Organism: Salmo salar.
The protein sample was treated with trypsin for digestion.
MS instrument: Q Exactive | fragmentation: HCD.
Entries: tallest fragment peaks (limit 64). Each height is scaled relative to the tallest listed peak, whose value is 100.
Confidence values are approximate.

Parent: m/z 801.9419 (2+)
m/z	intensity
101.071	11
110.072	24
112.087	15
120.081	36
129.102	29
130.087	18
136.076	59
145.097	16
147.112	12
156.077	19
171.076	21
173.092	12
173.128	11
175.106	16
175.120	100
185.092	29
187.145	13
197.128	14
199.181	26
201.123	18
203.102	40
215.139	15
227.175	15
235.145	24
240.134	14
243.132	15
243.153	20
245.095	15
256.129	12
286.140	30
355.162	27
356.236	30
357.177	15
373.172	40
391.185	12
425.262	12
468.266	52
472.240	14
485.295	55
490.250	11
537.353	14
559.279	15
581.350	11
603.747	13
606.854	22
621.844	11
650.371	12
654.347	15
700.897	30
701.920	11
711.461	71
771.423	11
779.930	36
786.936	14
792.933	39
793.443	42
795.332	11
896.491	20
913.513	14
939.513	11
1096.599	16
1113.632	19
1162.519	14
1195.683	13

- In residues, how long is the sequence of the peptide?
  Its length is 15 residues.

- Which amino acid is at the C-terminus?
  Arginine, written R.

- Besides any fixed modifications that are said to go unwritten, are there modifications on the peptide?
  No.

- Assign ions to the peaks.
  - y1 +R, 175.120
- y4 +PGR, 485.295
- y6 +LL, 711.461
- y8 +SD, 913.513
- y10 +SI, 1113.632
- y11++ +V, 606.854
- y12++ +S, 650.371
- y13++ +T, 700.897
- b2 +TT, 203.102
- b4 +TS, 391.185
- b5 +V, 490.250
- y4-NH3, 468.266
- y5-NH3, 581.350
- y8-NH3, 896.491
- y10-NH3, 1096.599
- y11-NH3, 1195.683
- b2-H2O, 185.092
- b3-H2O, 286.140
- b4-H2O, 373.172
- b5-H2O, 472.240
- b6-H2O, 559.279
- a2, 175.106
- p-H2O++, 792.933
- internal SI-CO, 173.128
- internal LL-CO, 199.181
- internal SI, 201.123
- internal LL, 227.175
- immonium R-NH3, 112.087

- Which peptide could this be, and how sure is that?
  TTTSVSISDLLPGRR, probability 0.99

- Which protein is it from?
  Fibronectin (LOC106593628, A0ABM3D587), residues 778 to 792 (shared; other genes: 1).

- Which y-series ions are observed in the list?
  y1, y4, y6, y8, y10, y11, y12 and y13.

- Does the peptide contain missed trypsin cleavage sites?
  The enzyme failed to cut after R14, giving a count of 1.